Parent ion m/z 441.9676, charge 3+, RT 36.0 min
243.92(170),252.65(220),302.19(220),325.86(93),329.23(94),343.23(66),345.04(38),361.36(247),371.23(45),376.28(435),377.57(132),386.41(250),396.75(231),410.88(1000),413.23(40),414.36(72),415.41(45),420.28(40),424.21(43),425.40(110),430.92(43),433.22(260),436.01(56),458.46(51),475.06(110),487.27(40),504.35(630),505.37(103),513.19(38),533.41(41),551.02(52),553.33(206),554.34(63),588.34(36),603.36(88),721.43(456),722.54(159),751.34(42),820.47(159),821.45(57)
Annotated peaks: y2(2+) 252.65, y3(2+) 302.19, b4(2+) 325.86, b5(2+) 361.36, y1 376.28, y5(2+) 386.41, b6(2+) 410.88, b7(2+) 475.06, y2-NH3 487.27, y2 504.35, y2 iso1 505.37, b3 553.33, b3 iso1 554.34, y3 603.36, b5 721.43, b5 iso1 722.54, b6 820.47, b6 iso1 821.45
Call: [TMT6plex]-PILPAVQK[TMT6plex] (confidence 98%)
Modified residues: a TMT 6/10/11-plex tag on the N-terminus and a TMT 6/10/11-plex tag on K8
Elemental formula: C57[13C]8H112N12[15N]2O14
Precursor error: +8.9 ppm
Bond coverage: 5 of 7
Protein's organism: Escherichia coli
Neutral mass: 1322.881 Da
Stretches of unproven order: P1-L3

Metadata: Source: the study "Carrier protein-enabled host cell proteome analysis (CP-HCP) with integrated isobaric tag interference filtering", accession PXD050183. The sample was taken from Escherichia coli. The sample: strain: DH5-alpha; material: cell lysate digest; medium: LB broth. Digested with trypsin. How were the spectra acquired? On Orbitrap Fusion, using CID. Fragment tolerance: 0.5 m/z.